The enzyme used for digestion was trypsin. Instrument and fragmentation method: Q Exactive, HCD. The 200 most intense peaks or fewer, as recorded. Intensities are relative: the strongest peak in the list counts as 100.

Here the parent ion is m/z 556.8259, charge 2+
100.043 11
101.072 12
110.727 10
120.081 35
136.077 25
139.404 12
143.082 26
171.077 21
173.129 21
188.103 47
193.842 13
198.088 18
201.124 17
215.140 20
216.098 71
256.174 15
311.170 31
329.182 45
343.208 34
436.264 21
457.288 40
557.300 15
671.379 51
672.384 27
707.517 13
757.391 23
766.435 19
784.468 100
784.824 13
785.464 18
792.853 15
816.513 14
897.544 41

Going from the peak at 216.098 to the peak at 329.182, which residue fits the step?
They sit 113.084 apart, and that matches leucine or isoleucine (L/I) (residue mass 113.084).

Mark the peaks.
y2 +TK(+8) = 256.174; y3 +S = 343.208; y6 +SQI = 671.379; y7 +L = 784.468; y8 +L = 897.544; b2 +NT = 216.098; b3 +L = 329.182; b2-H2O = 198.088; b3-H2O = 311.170; a2 = 188.103; int(LS-CO) = 173.129; int(LS) = 201.124; int(TL) = 215.140; imm Q = 101.072; y6 isotope = 672.384

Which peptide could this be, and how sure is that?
{"NTLLSQISTK(+8)": "99%"}

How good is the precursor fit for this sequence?
The computed m/z is 556.8237; the error is therefore +4.0 ppm.

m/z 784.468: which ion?
mz=784.468; ion=y7; description=the last 7 residues (LSQISTK), charge 1+